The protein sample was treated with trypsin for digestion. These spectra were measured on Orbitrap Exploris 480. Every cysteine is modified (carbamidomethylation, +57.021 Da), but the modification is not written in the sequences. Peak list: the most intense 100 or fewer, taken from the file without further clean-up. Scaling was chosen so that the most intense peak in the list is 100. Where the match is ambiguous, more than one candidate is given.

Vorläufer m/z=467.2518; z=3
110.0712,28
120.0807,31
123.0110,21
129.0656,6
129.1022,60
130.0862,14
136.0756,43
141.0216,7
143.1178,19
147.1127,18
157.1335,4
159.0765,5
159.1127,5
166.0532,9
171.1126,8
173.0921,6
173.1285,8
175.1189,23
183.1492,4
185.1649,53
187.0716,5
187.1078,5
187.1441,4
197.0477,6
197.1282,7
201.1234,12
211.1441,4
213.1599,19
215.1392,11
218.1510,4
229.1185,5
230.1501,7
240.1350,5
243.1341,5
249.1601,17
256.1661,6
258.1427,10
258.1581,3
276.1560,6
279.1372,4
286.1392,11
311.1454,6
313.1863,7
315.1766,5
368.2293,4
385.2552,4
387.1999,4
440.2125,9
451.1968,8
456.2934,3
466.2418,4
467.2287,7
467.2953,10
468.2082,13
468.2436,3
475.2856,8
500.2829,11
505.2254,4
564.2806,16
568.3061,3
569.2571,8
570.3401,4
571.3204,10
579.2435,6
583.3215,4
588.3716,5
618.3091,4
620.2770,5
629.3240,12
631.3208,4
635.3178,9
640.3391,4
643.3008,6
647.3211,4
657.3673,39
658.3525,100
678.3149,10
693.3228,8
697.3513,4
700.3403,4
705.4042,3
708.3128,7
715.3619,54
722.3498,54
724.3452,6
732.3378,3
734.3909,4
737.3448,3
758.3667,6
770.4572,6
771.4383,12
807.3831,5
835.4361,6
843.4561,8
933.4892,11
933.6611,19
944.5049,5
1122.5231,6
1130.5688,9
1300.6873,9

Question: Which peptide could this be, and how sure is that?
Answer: VGIDATKPLNDEK
Chance of being right: 99%

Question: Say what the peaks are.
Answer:
* 129.1022 = a2
* 130.0862 = y1-NH3
* 147.1127 = y1
* 258.1427 = y2-H2O
* 276.1560 = y2
* 505.2254 = y4
* 618.3091 = y5
* 697.3513 = y6-H2O
* 715.3619 = y6
* 843.4561 = y7
* 944.5049 = y8
* 1130.5688 = y10